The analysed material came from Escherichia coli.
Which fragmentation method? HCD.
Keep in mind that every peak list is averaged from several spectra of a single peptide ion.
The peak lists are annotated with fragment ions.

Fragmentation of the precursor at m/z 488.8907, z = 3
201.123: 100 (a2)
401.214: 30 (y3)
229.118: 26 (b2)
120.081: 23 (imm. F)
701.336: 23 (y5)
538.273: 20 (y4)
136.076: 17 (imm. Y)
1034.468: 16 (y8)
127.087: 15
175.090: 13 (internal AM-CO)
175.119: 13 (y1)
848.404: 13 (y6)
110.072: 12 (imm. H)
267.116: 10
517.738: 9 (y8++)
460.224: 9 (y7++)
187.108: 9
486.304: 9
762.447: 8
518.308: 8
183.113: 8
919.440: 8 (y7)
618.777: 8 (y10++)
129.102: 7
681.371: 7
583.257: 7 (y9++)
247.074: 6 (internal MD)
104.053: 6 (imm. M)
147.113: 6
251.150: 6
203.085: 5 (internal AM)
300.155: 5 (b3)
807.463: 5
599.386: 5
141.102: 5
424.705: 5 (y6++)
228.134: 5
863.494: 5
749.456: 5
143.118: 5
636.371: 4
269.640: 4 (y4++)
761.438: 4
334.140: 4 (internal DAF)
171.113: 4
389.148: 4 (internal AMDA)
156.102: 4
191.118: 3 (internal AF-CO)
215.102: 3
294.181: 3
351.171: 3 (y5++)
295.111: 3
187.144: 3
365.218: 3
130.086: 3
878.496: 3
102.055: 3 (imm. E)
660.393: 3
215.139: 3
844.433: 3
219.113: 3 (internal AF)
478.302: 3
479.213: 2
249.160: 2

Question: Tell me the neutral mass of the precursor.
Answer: Multiplying (m/z − 1.00728) by 3 gives a neutral mass of 1463.650 Da.

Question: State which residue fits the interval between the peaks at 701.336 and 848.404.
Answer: The residue matching the gap of 147.068 is phenylalanine (F), residue mass 147.068.

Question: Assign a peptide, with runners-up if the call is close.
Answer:
  DLAMDAFYHPER, probability 99%

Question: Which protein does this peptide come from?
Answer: Putative xanthine dehydrogenase molybdenum-binding subunit XdhA (xdhA, Q46799), residues 575 to 586.

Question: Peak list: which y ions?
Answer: y1, y3, y4, y5, y6, y7, y8, y9 and y10.